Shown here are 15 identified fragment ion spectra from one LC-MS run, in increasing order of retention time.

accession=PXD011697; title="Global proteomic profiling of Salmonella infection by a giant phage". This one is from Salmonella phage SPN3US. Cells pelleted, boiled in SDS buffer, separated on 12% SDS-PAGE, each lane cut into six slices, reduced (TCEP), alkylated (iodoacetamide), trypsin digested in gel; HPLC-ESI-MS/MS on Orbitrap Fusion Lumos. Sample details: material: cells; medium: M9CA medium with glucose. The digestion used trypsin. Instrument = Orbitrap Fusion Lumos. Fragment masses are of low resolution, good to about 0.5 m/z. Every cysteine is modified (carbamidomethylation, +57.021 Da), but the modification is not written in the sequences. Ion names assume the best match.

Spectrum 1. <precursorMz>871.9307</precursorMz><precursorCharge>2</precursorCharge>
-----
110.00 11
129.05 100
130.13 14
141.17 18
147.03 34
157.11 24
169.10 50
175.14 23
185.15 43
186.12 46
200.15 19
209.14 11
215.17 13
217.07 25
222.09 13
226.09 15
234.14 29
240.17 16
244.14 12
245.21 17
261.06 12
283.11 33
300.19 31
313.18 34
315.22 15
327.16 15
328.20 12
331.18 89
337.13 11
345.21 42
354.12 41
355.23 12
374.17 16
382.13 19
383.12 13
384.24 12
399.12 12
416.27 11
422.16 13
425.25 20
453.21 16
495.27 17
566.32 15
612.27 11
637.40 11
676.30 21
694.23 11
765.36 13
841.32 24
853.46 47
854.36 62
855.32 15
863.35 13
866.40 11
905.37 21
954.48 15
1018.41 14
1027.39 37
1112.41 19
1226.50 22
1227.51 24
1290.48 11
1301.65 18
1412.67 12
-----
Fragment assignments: {"141.17": "a2", "157.11": "y1-H2O", "169.10": "b2", "175.14": "y1", "222.09": "b3-H2O", "240.17": "b3", "337.13": "b4-NH3", "354.12": "b4", "355.23": "b4 13C", "425.25": "a5", "453.21": "b5", "676.30": "y6", "905.37": "y8", "1018.41": "y9", "1290.48": "y12"}
Candidate: APANVNSALTQGPEM[Oxidation]AR (confidence 0.90)
Formula: C71H119N23O26S
Matched intensity: 21%

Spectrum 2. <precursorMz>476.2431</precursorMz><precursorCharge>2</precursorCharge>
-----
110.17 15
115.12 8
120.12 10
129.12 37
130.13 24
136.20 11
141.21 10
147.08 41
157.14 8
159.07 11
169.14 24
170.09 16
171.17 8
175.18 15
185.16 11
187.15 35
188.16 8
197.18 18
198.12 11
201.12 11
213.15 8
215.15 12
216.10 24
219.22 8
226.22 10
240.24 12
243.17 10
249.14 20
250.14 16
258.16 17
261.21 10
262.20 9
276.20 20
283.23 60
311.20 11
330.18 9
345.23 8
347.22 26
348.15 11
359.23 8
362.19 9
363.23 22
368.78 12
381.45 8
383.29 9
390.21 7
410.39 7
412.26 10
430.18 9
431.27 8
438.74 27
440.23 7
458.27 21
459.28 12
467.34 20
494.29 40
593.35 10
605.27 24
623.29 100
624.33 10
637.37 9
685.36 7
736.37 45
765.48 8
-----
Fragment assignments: {"115.12": "b2", "120.12": "immonium F", "129.12": "y1-H2O", "147.08": "y1", "216.10": "b3", "258.16": "y2-H2O", "276.20": "y2", "311.20": "b4-H2O", "330.18": "y3-NH3", "347.22": "y3", "368.78": "y6²⁺", "410.39": "y7-H2O²⁺", "440.23": "b5-H2O", "458.27": "b5", "467.34": "p-H2O²⁺", "494.29": "y4", "605.27": "b6", "623.29": "y5", "624.33": "y5 13C", "736.37": "y6"}
Candidate: GGTIEFAEK (confidence 0.99)
Formula: C42H66N10O15
Matched intensity: 45%

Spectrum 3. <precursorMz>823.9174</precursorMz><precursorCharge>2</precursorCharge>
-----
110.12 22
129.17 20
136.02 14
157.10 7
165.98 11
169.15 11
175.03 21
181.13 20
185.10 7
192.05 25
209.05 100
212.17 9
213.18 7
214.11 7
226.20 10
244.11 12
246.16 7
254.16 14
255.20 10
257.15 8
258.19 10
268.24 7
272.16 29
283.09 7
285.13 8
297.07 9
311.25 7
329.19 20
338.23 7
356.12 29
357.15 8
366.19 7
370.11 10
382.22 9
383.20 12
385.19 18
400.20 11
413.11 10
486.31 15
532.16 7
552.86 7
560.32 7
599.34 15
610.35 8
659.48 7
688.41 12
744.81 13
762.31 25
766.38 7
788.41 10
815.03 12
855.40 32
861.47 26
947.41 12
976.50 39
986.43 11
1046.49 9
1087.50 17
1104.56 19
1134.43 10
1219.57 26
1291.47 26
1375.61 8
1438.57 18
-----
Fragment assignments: {"110.12": "immonium H", "136.02": "immonium Y", "157.10": "y1-H2O", "175.03": "y1", "181.13": "a2", "192.05": "b2-NH3", "209.05": "b2", "246.16": "y2", "338.23": "b3-H2O", "356.12": "b3", "357.15": "b3 13C", "366.19": "y3-NH3", "383.20": "y3", "385.19": "a4", "413.11": "b4", "532.16": "a5", "560.32": "b5", "659.48": "y5", "788.41": "y13²⁺", "815.03": "p-H2O²⁺", "855.40": "y7", "986.43": "y8", "1087.50": "y9", "1291.47": "y11", "1438.57": "y12"}
Candidate: AHFGFTMPVLYHAR (confidence 0.99)
Formula: C78H111N21O17S
Matched intensity: 47%

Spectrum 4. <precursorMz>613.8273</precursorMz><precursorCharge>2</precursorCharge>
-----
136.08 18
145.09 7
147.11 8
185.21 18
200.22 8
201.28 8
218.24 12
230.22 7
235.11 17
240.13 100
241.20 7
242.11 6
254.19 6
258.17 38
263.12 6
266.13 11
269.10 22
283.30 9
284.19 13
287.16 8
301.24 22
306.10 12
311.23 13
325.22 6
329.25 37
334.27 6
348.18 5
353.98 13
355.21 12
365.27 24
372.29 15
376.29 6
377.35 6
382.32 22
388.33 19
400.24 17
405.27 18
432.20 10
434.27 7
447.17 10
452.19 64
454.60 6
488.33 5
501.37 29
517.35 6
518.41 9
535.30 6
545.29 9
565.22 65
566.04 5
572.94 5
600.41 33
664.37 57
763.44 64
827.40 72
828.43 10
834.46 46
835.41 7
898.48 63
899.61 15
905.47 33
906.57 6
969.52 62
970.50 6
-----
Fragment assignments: {"136.08": "immonium Y", "145.09": "b2", "147.11": "y1", "200.22": "y2-H2O", "218.24": "y2", "230.22": "a3", "240.13": "b3-H2O", "258.17": "b3", "301.24": "a4", "311.23": "b4-H2O", "329.25": "b4", "348.18": "y3-NH3", "365.27": "y3", "372.29": "a5", "382.32": "b5-H2O", "400.24": "b5", "405.27": "y7-H2O²⁺", "434.27": "y4-H2O", "452.19": "y4", "535.30": "a6", "545.29": "b6-H2O", "565.22": "y5", "566.04": "y5 13C", "664.37": "y6", "827.40": "y7", "828.43": "y7 13C", "898.48": "y8", "899.61": "y8 13C", "969.52": "y9", "970.50": "y9 13C"}
Candidate: GSIAAYVISM[Oxidation]AK (confidence 0.99)
Formula: C54H91N13O17S
Matched intensity: 63%

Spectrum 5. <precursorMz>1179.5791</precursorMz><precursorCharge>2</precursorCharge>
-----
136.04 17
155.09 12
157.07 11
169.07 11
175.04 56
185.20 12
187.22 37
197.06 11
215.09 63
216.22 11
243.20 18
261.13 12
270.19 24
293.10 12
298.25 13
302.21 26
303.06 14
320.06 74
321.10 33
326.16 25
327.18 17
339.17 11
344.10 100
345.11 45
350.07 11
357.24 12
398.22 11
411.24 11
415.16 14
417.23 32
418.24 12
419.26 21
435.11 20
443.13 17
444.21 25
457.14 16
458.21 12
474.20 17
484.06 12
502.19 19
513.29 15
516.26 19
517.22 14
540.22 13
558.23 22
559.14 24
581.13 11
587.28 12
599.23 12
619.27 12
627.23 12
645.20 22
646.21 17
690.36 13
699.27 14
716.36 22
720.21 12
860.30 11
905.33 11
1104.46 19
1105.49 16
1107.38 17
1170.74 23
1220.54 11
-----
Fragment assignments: {"136.04": "immonium Y", "157.07": "y1-H2O", "175.04": "y1", "197.06": "b2-NH3", "270.19": "y2-H2O", "419.26": "y3", "457.14": "b4-NH3", "474.20": "b4", "587.28": "b5", "619.27": "y5", "699.27": "b6-NH3", "716.36": "b6", "1107.38": "b9", "1170.74": "p-H2O²⁺", "1220.54": "b10"}
Candidate: RGMEIEYVELPTSSFAEMIR (confidence 0.99)
Formula: C103H164N26O33S2
Matched intensity: 22%
Source protein: Uncharacterized protein (SPN3US_0135, G5DEM8)
Species: Salmonella phage

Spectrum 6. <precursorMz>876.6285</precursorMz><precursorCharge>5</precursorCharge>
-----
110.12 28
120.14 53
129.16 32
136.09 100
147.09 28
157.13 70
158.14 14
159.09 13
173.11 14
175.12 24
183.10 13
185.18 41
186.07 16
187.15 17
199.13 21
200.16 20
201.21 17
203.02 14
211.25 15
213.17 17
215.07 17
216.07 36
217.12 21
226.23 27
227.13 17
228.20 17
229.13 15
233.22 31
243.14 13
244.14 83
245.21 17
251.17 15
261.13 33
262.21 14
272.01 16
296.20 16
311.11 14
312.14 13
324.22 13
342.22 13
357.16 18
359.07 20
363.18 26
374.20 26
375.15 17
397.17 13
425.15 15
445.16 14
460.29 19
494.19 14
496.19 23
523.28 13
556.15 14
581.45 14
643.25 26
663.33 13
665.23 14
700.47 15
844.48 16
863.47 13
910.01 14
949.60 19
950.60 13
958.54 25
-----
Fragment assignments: {"110.12": "immonium H", "120.14": "immonium F", "129.16": "y1-H2O", "136.09": "immonium Y", "147.09": "y1", "157.13": "a2", "185.18": "b2", "226.23": "y2-H2O", "244.14": "y2", "357.16": "y3", "643.25": "y6", "700.47": "y7", "863.47": "y8", "958.54": "y9-H2O or y17²⁺"}
Candidate: ALSQFMLDLHTEQHGYSENYVPYLVNHDTLYGTGQLPK (confidence 0.90)
Formula: C198H292N50O61S
Matched intensity: 39%

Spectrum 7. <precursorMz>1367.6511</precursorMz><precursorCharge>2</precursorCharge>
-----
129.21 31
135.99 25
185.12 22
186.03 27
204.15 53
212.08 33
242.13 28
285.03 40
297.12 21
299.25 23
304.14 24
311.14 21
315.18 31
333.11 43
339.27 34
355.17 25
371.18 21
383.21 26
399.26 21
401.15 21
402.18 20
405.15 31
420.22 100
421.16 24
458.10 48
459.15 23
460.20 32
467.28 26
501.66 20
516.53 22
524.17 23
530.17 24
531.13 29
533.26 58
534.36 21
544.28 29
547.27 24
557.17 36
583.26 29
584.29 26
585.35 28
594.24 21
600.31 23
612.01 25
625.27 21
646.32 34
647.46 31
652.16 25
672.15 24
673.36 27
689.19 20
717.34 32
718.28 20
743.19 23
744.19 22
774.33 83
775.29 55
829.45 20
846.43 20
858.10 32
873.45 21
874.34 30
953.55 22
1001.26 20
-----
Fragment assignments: {"186.03": "y2-H2O", "204.15": "y2", "212.08": "b3-H2O", "333.11": "y3", "420.22": "y4", "421.16": "y4 13C", "458.10": "b5-H2O", "533.26": "y5", "534.36": "y5 13C", "547.27": "a6", "557.17": "b6-H2O", "646.32": "y6", "672.15": "b7-NH3", "689.19": "b7", "717.34": "y7", "743.19": "b8-NH3", "774.33": "y8", "873.45": "y9", "874.34": "b9-NH3"}
Candidate: ATGMDVNAMLSGPMGGDQQVGALISEGK (confidence 0.90)
Formula: C112H188N32O41S3
Matched intensity: 39%

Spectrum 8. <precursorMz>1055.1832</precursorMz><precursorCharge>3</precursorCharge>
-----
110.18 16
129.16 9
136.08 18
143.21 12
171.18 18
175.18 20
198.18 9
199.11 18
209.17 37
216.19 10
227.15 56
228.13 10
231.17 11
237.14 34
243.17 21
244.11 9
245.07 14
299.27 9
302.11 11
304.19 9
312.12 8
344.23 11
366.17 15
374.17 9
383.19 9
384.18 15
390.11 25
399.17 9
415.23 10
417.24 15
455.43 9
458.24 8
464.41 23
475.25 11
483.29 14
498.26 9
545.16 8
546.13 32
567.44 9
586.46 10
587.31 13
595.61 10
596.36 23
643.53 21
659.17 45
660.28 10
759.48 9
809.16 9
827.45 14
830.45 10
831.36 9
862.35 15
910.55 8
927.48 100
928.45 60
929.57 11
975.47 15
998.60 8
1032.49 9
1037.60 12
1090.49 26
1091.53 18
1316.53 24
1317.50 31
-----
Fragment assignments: {"129.16": "y1-H2O", "209.17": "a2", "237.14": "b2", "243.17": "y2-NH3", "366.17": "b3-H2O", "374.17": "y3", "384.18": "b3", "458.24": "y4-NH3", "475.25": "y4", "483.29": "b4", "827.45": "b7", "927.48": "y25³⁺", "1037.60": "b9"}
Candidate: HVFVENTPLPAISDM[Oxidation]SIGHAM[Oxidation]DFFTNLK (confidence 0.90) or VAAGAGASNYINTIAVEDEPEYPGNLELER via the M+1 peak (confidence 0.05)
Formula: C142H215N35O43S2
Matched intensity: 27%

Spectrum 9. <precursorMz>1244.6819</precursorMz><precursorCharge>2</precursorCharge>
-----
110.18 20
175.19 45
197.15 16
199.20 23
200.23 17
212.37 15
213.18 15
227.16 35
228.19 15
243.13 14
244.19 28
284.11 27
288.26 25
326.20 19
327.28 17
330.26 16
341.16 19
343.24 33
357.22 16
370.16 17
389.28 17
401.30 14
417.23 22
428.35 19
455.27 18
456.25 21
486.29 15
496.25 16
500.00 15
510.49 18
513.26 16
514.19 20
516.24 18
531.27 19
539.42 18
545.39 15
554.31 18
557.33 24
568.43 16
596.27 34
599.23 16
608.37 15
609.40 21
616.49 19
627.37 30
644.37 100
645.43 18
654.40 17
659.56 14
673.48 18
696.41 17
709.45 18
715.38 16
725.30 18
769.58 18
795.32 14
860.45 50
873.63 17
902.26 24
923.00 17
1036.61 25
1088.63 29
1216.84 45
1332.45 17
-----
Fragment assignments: {"175.19": "y1", "284.11": "b3-H2O", "288.26": "y2", "389.28": "a4", "417.23": "b4 or y3", "513.26": "b5-H2O", "514.19": "b5-NH3", "516.24": "y4", "531.27": "b5", "627.37": "b6-NH3", "644.37": "b6 or y5", "715.38": "a7", "860.45": "y7", "873.63": "y15²⁺", "923.00": "y16²⁺ or b17²⁺", "1036.61": "y18²⁺ or b19²⁺", "1088.63": "y9", "1216.84": "y10"}
Candidate: STLDNLVTLSIDKIDTDKVELR (confidence 0.99)
Formula: C107H186N28O39
Matched intensity: 39%

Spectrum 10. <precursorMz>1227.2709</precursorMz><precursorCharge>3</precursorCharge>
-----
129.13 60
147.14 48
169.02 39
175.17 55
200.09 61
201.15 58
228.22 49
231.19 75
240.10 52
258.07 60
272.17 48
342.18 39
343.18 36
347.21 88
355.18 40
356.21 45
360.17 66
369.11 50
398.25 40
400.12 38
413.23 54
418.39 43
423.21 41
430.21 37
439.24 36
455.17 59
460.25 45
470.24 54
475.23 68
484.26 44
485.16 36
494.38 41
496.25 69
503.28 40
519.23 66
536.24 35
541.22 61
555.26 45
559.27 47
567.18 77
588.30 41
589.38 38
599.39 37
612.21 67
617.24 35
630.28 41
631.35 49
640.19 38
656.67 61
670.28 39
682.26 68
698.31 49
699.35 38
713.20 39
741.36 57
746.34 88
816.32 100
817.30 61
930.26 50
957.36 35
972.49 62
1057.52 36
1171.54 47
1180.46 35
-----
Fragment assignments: {"147.14": "a2", "175.17": "y1 or b2", "439.24": "y3", "496.25": "y4", "567.18": "y5", "957.36": "b9 or y17²⁺", "1057.52": "y9", "1171.54": "y10"}
Candidate: SSLINHAM[Oxidation]SGLNAAQAALNTVSNNINNYNVAGYTR (confidence 0.90)
Formula: C154H247N49O54S
Matched intensity: 12%

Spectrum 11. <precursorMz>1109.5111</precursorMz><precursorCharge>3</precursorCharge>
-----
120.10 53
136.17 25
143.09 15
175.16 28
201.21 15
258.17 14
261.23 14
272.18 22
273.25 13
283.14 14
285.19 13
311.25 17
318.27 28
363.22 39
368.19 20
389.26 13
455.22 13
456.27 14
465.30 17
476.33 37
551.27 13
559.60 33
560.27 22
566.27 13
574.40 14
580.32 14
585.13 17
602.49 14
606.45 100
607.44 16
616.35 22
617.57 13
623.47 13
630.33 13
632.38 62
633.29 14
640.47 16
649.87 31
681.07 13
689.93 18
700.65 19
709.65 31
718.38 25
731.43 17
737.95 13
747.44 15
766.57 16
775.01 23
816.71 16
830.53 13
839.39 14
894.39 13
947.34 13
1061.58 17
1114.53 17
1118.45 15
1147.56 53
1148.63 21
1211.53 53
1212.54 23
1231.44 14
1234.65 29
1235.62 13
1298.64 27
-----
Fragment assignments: {"120.10": "immonium F", "136.17": "immonium Y", "143.09": "b2²⁺", "175.16": "y1", "258.17": "y2-H2O", "285.19": "b2", "363.22": "y3", "476.33": "y4", "559.60": "b11²⁺", "606.45": "y11²⁺", "616.35": "b12²⁺", "630.33": "b6", "632.38": "y6", "633.29": "y6 13C", "649.87": "y12²⁺", "689.93": "b13²⁺", "718.38": "b14²⁺", "731.43": "b7", "747.44": "y7", "775.01": "b15²⁺", "816.71": "y15²⁺", "839.39": "b16-H2O²⁺", "894.39": "y8", "947.34": "b9", "1114.53": "y10", "1118.45": "b11", "1211.53": "y11", "1212.54": "y11 13C", "1231.44": "b12", "1298.64": "y12"}
Candidate: HM[Oxidation]SSGNTTDNGIFGLFYGISPGYM[Oxidation]DGVLSTR (confidence 0.99)
Formula: C144H216N38O49S2
Matched intensity: 57%

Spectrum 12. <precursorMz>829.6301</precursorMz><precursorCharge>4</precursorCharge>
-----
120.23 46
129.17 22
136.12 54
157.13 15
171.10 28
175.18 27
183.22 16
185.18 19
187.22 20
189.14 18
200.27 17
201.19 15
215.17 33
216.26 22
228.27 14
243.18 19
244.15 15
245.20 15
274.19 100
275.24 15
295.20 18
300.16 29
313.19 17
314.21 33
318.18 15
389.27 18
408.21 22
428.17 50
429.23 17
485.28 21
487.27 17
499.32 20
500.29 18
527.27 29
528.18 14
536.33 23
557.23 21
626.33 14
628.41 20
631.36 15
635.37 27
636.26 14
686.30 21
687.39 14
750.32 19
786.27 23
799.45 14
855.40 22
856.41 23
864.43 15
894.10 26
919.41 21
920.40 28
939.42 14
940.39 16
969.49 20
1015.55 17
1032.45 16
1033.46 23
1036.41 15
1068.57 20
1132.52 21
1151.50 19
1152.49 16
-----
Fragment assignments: {"120.23": "immonium F", "136.12": "immonium Y", "157.13": "y1-H2O", "171.10": "b2-H2O", "175.18": "y1", "189.14": "b2", "274.19": "y2", "300.16": "b3-H2O", "318.18": "b3", "389.27": "y3 or b4", "428.17": "b5-H2O", "429.23": "b5-H2O 13C", "485.28": "b6-H2O", "536.33": "y4", "635.37": "y5", "636.26": "y5 13C", "750.32": "y6", "855.40": "y22³⁺", "864.43": "y7", "969.49": "b18²⁺", "1036.41": "y9", "1151.50": "y10", "1152.49": "y10 13C"}
Candidate: STEAGGSYTFSSQNIYDEVKDTANDVFDVR (confidence 0.90)
Formula: C142H211N37O55
Matched intensity: 44%

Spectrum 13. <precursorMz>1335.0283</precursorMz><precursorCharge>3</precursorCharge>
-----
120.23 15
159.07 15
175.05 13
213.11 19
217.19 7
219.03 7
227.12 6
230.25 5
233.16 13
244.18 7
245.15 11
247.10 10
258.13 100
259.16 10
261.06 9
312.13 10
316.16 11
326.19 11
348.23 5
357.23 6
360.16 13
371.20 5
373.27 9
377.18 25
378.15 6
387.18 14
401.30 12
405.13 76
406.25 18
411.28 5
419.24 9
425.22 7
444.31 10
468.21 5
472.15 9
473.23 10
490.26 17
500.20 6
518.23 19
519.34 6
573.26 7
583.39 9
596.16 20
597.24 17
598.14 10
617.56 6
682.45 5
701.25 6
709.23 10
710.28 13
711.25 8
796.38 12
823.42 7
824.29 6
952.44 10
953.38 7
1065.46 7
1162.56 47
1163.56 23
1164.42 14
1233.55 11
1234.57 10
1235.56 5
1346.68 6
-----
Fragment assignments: {"159.07": "immonium W", "175.05": "y1", "213.11": "y3²⁺", "258.13": "b3", "312.13": "y2", "377.18": "a4", "387.18": "b4-H2O", "405.13": "b4", "406.25": "b4 13C", "425.22": "y3", "490.26": "a5", "500.20": "b5-H2O", "518.23": "b5", "519.34": "b5 13C", "583.39": "y5", "617.56": "y12²⁺", "682.45": "y6", "796.38": "y7", "823.42": "y16²⁺", "952.44": "y9", "953.38": "y9 13C", "1065.46": "y10", "1162.56": "y11", "1163.56": "y11 13C", "1233.55": "y12", "1234.57": "y12 13C", "1346.68": "y13"}
Candidate: SAVFIPFAGVTQTWDEYTDKTAEVLAPLGVNVTGIHR (confidence 0.90)
Formula: C183H280N46O55
Matched intensity: 60%

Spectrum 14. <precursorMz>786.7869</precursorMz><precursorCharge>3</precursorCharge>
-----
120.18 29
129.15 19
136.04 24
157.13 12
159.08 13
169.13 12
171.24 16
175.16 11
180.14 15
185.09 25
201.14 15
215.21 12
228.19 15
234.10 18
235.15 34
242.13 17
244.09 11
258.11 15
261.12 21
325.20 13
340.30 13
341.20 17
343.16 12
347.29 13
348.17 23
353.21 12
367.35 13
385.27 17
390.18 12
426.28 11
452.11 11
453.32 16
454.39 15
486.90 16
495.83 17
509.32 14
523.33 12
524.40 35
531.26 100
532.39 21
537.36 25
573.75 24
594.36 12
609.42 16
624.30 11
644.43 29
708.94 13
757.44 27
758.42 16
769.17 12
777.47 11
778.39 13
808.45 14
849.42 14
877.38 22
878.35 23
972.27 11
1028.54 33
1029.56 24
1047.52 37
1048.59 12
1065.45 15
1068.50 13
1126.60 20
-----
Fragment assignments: {"120.18": "immonium F", "234.10": "y2", "261.12": "b2", "347.29": "y3", "390.18": "b3", "524.40": "b10²⁺", "531.26": "y5", "532.39": "y5 13C", "573.75": "b11²⁺", "609.42": "b12²⁺", "644.43": "y6", "757.44": "y7", "758.42": "y7 13C", "778.39": "b7", "877.38": "b8", "1028.54": "y10", "1029.56": "y10 13C", "1047.52": "b10", "1048.59": "b10 13C"}
Candidate: LM[Oxidation]EFPSGVLGVALGTILLPSLSK (confidence 0.99)
Formula: C109H184N24O31S
Matched intensity: 42%

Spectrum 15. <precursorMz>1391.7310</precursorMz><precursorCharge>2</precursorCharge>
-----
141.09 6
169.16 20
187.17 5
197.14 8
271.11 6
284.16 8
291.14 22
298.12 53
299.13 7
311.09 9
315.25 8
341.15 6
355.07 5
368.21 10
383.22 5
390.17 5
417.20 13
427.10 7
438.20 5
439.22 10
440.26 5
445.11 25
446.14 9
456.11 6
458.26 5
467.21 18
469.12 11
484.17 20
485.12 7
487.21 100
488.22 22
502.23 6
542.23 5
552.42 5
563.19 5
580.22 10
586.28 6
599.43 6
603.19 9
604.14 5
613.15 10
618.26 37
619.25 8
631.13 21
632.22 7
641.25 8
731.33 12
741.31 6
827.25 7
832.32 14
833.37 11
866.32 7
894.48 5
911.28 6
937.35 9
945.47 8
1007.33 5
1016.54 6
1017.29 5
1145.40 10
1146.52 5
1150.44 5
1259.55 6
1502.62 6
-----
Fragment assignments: {"284.16": "b3", "291.14": "y3", "355.07": "b4", "390.17": "y4", "456.11": "a5", "469.12": "y5-H2O", "484.17": "b5", "485.12": "b5 13C", "487.21": "y5", "488.22": "y5 13C", "603.19": "a6", "613.15": "b6-H2O", "618.26": "y6", "619.25": "y6 13C", "631.13": "b6", "632.22": "b6 13C", "731.33": "y7", "827.25": "b8", "832.32": "y8", "945.47": "y9", "1016.54": "y10", "1145.40": "y11", "1146.52": "y11 13C"}
Candidate: GEPAEFPVNGVIAGWIEALTLMPVGSK (confidence 0.99)
Formula: C128H200N30O37S
Matched intensity: 50%